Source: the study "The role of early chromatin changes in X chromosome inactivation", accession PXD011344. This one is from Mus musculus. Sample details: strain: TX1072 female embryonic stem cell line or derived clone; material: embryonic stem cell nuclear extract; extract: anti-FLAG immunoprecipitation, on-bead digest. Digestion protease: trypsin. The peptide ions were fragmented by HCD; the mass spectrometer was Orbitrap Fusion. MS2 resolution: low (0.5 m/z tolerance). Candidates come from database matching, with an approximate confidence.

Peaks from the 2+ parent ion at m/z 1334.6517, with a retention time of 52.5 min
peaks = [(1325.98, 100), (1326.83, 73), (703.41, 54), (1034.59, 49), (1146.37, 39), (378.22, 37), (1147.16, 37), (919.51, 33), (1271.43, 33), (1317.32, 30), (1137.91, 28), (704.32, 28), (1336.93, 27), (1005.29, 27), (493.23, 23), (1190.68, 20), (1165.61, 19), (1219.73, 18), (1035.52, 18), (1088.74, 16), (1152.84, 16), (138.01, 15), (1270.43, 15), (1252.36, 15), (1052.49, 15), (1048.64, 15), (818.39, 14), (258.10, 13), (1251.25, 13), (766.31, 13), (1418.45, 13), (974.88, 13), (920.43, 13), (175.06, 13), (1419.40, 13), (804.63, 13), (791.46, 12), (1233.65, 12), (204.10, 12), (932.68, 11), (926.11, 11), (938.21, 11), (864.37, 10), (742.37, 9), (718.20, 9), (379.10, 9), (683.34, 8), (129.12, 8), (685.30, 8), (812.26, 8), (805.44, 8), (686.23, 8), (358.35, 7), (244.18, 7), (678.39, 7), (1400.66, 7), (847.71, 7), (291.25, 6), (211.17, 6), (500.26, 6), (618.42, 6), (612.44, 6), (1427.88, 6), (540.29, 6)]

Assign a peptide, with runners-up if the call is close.
1) TRQEYLKDLAENCVSNTPIDSSGK (99%)

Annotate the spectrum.
precursor-H2O^2 1325.98 | y7 703.41 | b8 1034.59 | b20^2 1146.37 | y4 378.22 | b7 919.51 | y7+i 704.32 | y5 493.23 | a10 1190.68 | b8+i 1035.52 | b19^2 1088.74 | y16^2 818.39 | b2 258.10 | b7+i 920.43 | b6 791.46 | y2 204.10 | y4+i 379.10 | y1-H2O 129.12 | y7-H2O 685.30 | a3 358.35 | b5 678.39 | y3 291.25

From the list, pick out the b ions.
b2, b5, b6, b7, b8, b19 and b20.

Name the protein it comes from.
Signal-induced proliferation-associated 1-like protein 3 (Sipa1l3, G3X9J0), residues 814 to 837.

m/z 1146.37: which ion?
The ion observed at m/z 1146.37 is b20^2. It represents the first 20 residues (TRQEYLKDLAENCVSNTPID), charge 2+.

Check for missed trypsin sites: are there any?
2 in total, after R2 and K7.